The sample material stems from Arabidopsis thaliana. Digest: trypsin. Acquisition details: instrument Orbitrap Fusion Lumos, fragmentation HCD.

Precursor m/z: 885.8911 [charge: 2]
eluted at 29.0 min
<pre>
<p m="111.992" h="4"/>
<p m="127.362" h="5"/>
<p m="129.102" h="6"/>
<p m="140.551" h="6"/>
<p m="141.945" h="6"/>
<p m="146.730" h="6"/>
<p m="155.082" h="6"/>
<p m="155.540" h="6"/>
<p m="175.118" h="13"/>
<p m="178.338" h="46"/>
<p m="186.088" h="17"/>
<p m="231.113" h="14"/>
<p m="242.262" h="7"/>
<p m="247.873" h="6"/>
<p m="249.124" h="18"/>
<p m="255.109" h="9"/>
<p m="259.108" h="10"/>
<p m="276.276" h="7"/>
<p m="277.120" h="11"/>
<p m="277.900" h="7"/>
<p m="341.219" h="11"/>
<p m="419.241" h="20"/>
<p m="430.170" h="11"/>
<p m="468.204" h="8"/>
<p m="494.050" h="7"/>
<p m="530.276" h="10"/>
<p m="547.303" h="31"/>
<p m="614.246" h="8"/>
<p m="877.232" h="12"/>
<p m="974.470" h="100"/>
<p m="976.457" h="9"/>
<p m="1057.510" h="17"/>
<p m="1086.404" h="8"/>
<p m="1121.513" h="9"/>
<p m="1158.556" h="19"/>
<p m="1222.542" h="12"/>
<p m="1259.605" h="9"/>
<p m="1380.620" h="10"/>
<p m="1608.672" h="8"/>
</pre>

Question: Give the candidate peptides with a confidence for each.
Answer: EFNGTTM[+15.9949]PNTDQPFR
Confidence in the match: 99%

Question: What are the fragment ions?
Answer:
y1+	175.118
a2+	249.124
b2-H2O+	259.108
b2+	277.120
y3+	419.241
b4-H2O+	430.170
y4-NH3+	530.276
y4+	547.303
y8+	974.470
y9-CH4SO+	1057.510
y9+	1121.513
y10-CH4SO+	1158.556
y10+	1222.542
y11-CH4SO+	1259.605
y12+	1380.620

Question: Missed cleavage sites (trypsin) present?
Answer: It has none.

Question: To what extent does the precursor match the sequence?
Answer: m/z calculated: 885.8912. Resulting error: -0.1 ppm.

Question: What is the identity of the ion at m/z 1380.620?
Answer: The signal at m/z 1380.620 is annotated y12+: the last 12 residues (GTTMPNTDQPFR), charge 1+.

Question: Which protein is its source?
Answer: Polyadenylate-binding protein RBP47C (RBP47C, Q9SX79), residues 163 to 177.